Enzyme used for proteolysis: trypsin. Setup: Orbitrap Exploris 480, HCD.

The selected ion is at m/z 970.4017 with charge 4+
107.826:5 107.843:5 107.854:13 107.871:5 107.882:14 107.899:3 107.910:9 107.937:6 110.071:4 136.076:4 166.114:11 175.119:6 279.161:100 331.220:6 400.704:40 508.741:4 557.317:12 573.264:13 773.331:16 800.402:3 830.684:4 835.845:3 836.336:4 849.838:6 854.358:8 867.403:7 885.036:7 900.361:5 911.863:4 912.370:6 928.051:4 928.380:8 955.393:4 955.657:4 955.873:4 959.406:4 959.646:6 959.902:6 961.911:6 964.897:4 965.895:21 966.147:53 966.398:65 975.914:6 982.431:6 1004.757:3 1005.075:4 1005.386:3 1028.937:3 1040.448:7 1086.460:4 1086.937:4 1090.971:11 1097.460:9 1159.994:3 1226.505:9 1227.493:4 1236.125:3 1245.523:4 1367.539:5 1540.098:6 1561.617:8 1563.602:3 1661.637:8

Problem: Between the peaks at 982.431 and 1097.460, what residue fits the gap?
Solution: Gap of 115.029 observed, consistent with residue mass 115.027 for aspartate (D).

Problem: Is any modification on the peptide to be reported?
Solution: No modification to report.

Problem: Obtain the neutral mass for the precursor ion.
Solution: 3877.578 Da. Working: subtract the proton mass 1.00728 from the m/z, then multiply by 4.

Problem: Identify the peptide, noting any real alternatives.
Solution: RMTYSLDDDEYGDHTEKDMNMADETDGADPERR
Conf.: near certain
Alternative assignments: none

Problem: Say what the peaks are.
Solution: y1 at 175.12; y2 at 331.22; y2(2+) at 166.11; y4 at 557.32; y4(2+) at 279.16; y7 at 800.40; y7(2+) at 400.70; y9(2+) at 508.74; y10(2+) at 573.26; y15(2+) at 854.36; y16(2+) at 911.86; y17(2+) at 975.91; y18(2+) at 1040.45; y19(2+) at 1090.97; y20(3+) at 773.33; y22(2+) at 1245.52; y22(3+) at 830.68; y23(3+) at 885.04; y24(3+) at 928.05; y25(3+) at 966.40; b7 at 867.40; b8 at 982.43; b9 at 1097.46; b10 at 1226.51; b13 at 1561.62; b14(2+) at 849.84; b15(2+) at 900.36; b17(2+) at 1028.94; b23(2+) at 1367.54; b26(2+) at 1540.10; b29(2+) at 1661.64; b16-H2O(2+) at 955.87; precursor-H2O(4+) at 965.90; precursor-NH3(4+) at 966.15; imm H at 110.07; imm Y at 136.08; y16(2+) isotope at 912.37; y24(3+) isotope at 928.38

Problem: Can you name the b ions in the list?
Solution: b7, b8, b9, b10, b13, b14, b15, b17, b23, b26 and b29.